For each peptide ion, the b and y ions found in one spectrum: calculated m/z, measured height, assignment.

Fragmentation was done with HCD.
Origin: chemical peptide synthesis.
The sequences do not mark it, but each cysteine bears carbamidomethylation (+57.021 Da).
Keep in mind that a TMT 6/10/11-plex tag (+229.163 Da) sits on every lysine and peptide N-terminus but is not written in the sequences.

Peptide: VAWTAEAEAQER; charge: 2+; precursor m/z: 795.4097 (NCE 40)
175.1190|69 "y1"; 304.1616|10 "y2"; 329.2386|100 "b1"
400.2757|78 "b2"; 432.2201|7 "y3"; 503.2572|44 "y4"
586.3550|21 "b3"; 632.2998|5 "y5"; 687.4027|19 "b4"
703.3369|25 "y6"; 758.4398|16 "b5"; 832.3795|5 "y7"
887.4824|19 "b6"; 903.4166|10 "y8"; 958.5195|9 "b7"
1004.4644|13 "y9"; 1087.5621|7 "b8"; 1158.5992|2 "b9"
1190.5437|8 "y10"; 1261.5808|15 "y11"

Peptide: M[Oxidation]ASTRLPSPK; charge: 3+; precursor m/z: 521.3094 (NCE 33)
237.1679|16 "y2^2+"; 329.2103|28 "y4^2+"; 376.2757|38 "y1"
377.2056|14 "b1"; 385.7523|6 "y5^2+"; 396.7154|57 "b5^2+"
453.2574|21 "b6^2+"; 463.8029|15 "y6^2+"; 473.3285|100 "y2"
514.3267|17 "y7^2+"; 535.2748|9 "b3"; 545.2999|11 "b8^2+"
557.8427|23 "y8^2+"; 560.3605|31 "y3"; 593.3613|86 "y9^2+"
657.4133|83 "y4"; 770.4974|24 "y5"

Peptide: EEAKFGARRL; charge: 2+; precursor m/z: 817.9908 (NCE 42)
288.2030|83 "y2"; 359.2128|91 "b1"; 488.2554|78 "b2"
559.2925|26 "b3"; 560.8238|22 "b6^2+"; 572.3627|17 "y5"
574.3667|39 "y8^2+"; 638.8880|26 "y9^2+"; 674.3929|52 "b8^2+"
719.4311|22 "y6"; 752.4434|100 "b9^2+"; 916.5504|43 "b4"
1147.7261|13 "y8"; 1191.6774|22 "b7"; 1276.7687|17 "y9"
1347.7786|61 "b8"

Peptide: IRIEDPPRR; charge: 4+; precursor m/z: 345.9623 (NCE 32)
175.1190|21 "y1"; 214.6400|13 "y3^2+"; 250.1813|11 "b2^2+"
263.1664|100 "y4^2+"; 306.7234|2 "b3^2+"; 331.2201|1 "y2"
343.2543|4 "b1"; 371.2447|29 "b4^2+"; 428.2728|25 "y3"
428.7581|64 "b5^2+"; 477.2845|1 "b6^2+"; 741.4821|2 "b4"

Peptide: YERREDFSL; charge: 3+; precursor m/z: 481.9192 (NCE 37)
132.1019|32 "y1"; 219.1339|21 "y2"; 339.6923|4 "b3^2+"
393.2336|7 "b1"; 417.7428|7 "b4^2+"; 461.7407|11 "y7^2+"
482.2641|100 "b5^2+"; 522.2761|18 "b2"; 539.7776|29 "b6^2+"
613.3118|4 "b7^2+"